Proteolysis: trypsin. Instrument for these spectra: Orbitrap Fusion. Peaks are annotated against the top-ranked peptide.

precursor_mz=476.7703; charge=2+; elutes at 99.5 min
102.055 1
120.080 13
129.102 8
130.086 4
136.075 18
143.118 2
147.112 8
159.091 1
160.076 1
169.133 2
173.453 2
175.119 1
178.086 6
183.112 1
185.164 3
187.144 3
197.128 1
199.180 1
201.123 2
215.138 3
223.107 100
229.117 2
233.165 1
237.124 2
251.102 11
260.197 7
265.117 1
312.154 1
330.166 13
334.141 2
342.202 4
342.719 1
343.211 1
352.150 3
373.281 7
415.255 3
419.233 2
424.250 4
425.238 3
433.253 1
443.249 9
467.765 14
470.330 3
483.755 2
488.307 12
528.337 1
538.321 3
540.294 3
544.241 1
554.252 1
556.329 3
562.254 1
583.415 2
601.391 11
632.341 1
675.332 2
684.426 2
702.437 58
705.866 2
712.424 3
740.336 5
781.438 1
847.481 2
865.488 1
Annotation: 129.10 y1-H2O, 130.09 y1-NH3, 136.08 imm. Y, 147.11 y1, 187.14 internal TL-CO, 197.13 internal TL-H2O, 201.12 internal LD-CO, 215.14 internal TL, 223.11 a2, 229.12 internal LD, 237.12 internal YT-CO, 251.10 b2, 260.20 y2, 265.12 internal YT, 312.15 internal TLD-H2O, 330.17 internal TLD, 334.14 b3-H2O, 342.20 internal LDL, 342.72 y6-H2O++, 343.21 y6-NH3++, 352.15 b3, 373.28 y3, 424.25 y7-H2O++, 433.25 y7++, 443.25 internal TLDL, 467.77 precursor-H2O++, 488.31 y4, 562.25 b5-H2O, 601.39 y5, 675.33 b6-H2O, 684.43 y6-H2O, 702.44 y6
Proposed peptides:
#1 SYTLDLLK: 99%
PTMs: none | Chemical formula: C44H73N9O14 | Monoisotopic mass: 951.5277 Da | Precursor mass error: -1.7 ppm | Precursor neutral mass: 951.526 Da